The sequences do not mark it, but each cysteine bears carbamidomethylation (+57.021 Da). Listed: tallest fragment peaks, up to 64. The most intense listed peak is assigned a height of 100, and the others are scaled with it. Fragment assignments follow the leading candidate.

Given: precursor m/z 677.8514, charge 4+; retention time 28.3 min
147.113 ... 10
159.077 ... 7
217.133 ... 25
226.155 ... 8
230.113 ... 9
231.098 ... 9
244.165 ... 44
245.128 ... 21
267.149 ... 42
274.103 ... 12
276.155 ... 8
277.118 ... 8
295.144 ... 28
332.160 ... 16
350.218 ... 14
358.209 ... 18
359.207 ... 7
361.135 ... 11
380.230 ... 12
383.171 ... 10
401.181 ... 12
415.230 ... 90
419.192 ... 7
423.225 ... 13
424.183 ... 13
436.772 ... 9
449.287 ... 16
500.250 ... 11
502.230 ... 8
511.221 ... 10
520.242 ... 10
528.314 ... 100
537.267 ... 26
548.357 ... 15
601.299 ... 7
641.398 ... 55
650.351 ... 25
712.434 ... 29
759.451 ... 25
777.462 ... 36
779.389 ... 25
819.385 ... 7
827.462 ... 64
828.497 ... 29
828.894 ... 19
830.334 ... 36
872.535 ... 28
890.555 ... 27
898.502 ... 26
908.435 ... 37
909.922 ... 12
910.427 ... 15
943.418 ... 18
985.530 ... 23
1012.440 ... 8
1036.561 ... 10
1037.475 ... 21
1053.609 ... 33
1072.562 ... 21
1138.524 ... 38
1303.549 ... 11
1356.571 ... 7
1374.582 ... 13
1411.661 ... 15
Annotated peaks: y1 +K 147.113 | y2 +E 276.155 | y3 +F 423.225 | y4 +N 537.267 | y5 +L 650.351 | y6 +E 779.389 | y7 +E 908.435 | y8 +E 1037.475 | y9 +T 1138.524 | y12 +SSV 1411.661 | y15^2 +YPF 909.922 | b3 +VLH 350.218 | b4 +V 449.287 | b5 +V 548.357 | b7 +QT 777.462 | b9 +LY 1053.609 | y4-NH3 520.242 | y14-H2O^2 819.385 | b7-H2O 759.451 | b7-H2O^2 380.230 | b8-H2O 872.535 | b8-H2O^2 436.772 | b15-H2O^2 827.462 | internal PFS 332.160 | internal PFSS 419.192 | y15^2 13C 910.427
Proposed sequence: VLHVVQTLYPFSSVTEEELNFEK (99%)
Formula: C125H190N28O39
Monoisotopic mass: 2707.3745 Da
Intensity explained: 39%
Species: Homo sapiens
Neutral mass: 2707.376 Da

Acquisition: The biological material was derived from Homo sapiens. Virotrap traps protein complexes inside HIV-1 GAG-based virus-like particles released from HEK293T cells, avoiding cell lysis. Particles were purified and analysed by LC-MS/MS for several GAG-bait fusions (A20 with and without TNF, FADD, MYD88, NEMO, RNF41, TANK) against 19 unrelated control experiments. Small-molecule targets were also trapped using a GAG-eDHFR bait with methotrexate-linked simvastatin, tamoxifen or reversine versus DMSO. The sample: strain: HEK293T; material: virus-like particles; genotype: GAG-unrelated bait (control). Peptides were generated by digestion with trypsin. Fragment ions were generated by HCD.